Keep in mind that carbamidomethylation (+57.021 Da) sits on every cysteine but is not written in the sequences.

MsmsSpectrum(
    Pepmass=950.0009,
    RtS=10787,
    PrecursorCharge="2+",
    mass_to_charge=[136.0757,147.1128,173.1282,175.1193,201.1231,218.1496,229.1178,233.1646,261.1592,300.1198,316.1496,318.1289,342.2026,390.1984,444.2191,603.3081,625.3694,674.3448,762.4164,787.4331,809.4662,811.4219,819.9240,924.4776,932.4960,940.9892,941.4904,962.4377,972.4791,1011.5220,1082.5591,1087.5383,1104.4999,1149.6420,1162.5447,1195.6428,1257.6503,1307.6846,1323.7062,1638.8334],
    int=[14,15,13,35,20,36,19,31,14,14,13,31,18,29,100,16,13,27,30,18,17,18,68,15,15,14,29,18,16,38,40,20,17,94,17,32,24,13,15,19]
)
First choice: FIN(+0.98)SLQLASHLANVGDAK (probable)
PTMs: deamidation on N3 | Chemical formula: C84H135N23O27 | Calculated mass: 1897.9898 Da | Precursor error: -1.3 ppm | Intensity explained: 53% | Backbone bonds with an ion: 13 of 17
Peak labels: 147.1128 y1, 218.1496 y2, 390.1984 y4, 603.3081 y6, 674.3448 y7, 787.4331 y8, 924.4776 y9, 1011.5220 y10, 1082.5591 y11, 1195.6428 y12, 1323.7062 y13, 762.4164 y15^2, 1638.8334 y16, 819.9240 y16^2, 261.1592 b2, 201.1231 y2-NH3, 316.1496 y3-NH3, 811.4219 y16-NH3^2, 233.1646 a2, 940.9892 parent-H2O^2, 941.4904 parent-NH3^2, 229.1178 int(IN(+0.98))

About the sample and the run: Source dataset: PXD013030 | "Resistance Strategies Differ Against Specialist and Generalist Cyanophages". Sample conditions: organism: Synechococcus; treatment: uninfected. Proteins were cut into peptides with trypsin. Instrument used: Q Exactive. Fragmentation used: HCD.